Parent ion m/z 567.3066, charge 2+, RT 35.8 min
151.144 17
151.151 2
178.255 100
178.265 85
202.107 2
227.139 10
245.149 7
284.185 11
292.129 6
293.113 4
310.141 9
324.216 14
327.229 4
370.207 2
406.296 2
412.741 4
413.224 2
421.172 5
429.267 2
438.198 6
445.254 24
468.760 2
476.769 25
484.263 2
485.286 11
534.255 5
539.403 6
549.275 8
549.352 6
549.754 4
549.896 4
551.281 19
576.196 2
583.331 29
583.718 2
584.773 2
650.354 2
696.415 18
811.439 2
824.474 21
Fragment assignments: 310.141 is y2 | 438.198 is y3 | 551.281 is y4 | 650.354 is y5 | 413.224 is b4 | 484.263 is b5 | 583.331 is b6 | 696.415 is b7 | 824.474 is b8 | 412.741 is b8^2+ | 476.769 is b9^2+ | 292.129 is y2-H2O | 293.113 is y2-NH3 | 421.172 is y3-NH3 | 534.255 is y4-NH3 | 370.207 is int. LQQ
Top candidate: GRAQAVLQQY
Assignment confidence: 0.99
Modified residues: none
Monoisotopic mass: 1132.5989 Da
Precursor mass error: -0.2 ppm
Intensity explained: 33%
Bonds covered: 6 of 9
From protein: Vacuolar protein sorting-associated protein 51 homolog (VPS51, Q9UID3)
Protein positions: 204-213
Species: Homo sapiens
Neutral mass: 1132.599 Da

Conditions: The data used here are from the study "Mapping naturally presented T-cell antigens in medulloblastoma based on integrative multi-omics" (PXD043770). The analysed material came from Homo sapiens. The sample: material: brain tumor tissue; clinical group: medulloblastoma; extract: HLA class I immunoprecipitation (W6/32). Protease: none. The fragmentation method was CID, and the measurements were made on Orbitrap Fusion Lumos.